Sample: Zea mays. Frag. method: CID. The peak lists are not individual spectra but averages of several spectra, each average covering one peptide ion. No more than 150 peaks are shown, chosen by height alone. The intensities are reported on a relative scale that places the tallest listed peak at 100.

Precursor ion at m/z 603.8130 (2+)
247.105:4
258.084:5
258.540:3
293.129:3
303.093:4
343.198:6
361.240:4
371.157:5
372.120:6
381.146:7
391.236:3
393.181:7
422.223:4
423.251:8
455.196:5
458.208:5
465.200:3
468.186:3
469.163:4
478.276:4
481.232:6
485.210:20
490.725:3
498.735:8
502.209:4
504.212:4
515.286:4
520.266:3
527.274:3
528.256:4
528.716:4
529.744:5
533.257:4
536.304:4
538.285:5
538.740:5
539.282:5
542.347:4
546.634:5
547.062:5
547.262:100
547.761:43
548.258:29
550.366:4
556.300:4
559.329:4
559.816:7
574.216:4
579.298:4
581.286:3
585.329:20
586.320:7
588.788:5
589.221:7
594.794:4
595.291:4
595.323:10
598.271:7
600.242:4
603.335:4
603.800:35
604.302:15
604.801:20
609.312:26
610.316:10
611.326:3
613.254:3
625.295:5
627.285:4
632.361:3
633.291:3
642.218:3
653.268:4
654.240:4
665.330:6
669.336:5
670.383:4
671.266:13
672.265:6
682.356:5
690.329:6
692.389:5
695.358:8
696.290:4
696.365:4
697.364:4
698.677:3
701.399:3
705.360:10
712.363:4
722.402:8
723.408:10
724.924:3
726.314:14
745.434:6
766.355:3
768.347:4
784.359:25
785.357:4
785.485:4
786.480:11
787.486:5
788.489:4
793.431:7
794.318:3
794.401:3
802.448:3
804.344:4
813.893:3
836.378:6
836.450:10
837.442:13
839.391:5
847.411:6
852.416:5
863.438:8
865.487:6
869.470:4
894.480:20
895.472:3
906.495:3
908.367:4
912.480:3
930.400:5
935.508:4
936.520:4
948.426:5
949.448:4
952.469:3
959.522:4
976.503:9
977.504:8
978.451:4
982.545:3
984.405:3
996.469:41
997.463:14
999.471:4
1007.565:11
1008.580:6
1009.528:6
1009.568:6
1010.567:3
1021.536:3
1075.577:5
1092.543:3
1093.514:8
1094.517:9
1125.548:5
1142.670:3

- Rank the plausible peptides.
  LPC[Carbamidomethyl]NLADLYK
Estimated confidence: near certain, 99%

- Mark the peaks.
  - b3, 371.157
- y3, 423.251
- b4-NH3, 468.186
- b4, 485.210
- y8++, 498.735
- y4-H2O, 520.266
- y4, 538.285
- y9-NH3++, 538.740
- y9++, 547.262
- y9++ isotope, 547.761
- y9++ 2nd isotope, 548.258
- b5-NH3, 581.286
- prec-H2O++, 594.794
- prec-NH3++, 595.291
- b5, 598.271
- prec++, 603.800
- prec++ isotope, 604.302
- prec++ 2nd isotope, 604.801
- y5, 609.312
- y5 isotope, 610.316
- y5 2nd isotope, 611.326
- b6, 669.336
- internal PC[Carbamidomethyl]NLAD, 671.266
- internal PC[Carbamidomethyl]NLAD isotope, 672.265
- y6-NH3, 705.360
- y6, 722.402
- b7-H2O, 766.355
- b7, 784.359
- b7 isotope, 785.357
- y7, 836.450
- y8-H2O, 978.451
- y8, 996.469
- y8 isotope, 997.463
- y9, 1093.514
- y9 isotope, 1094.517

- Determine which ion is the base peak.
  m/z 547.262 is y9++: the last 9 residues (PCNLADLYK), charge 2+.

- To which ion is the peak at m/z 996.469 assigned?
  For m/z 996.469, the assignment is y8: the last 8 residues (CNLADLYK), charge 1+.

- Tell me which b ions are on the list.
  b3, b4, b5, b6 and b7.

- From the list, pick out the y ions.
  y3, y4, y5, y6, y7, y8 and y9.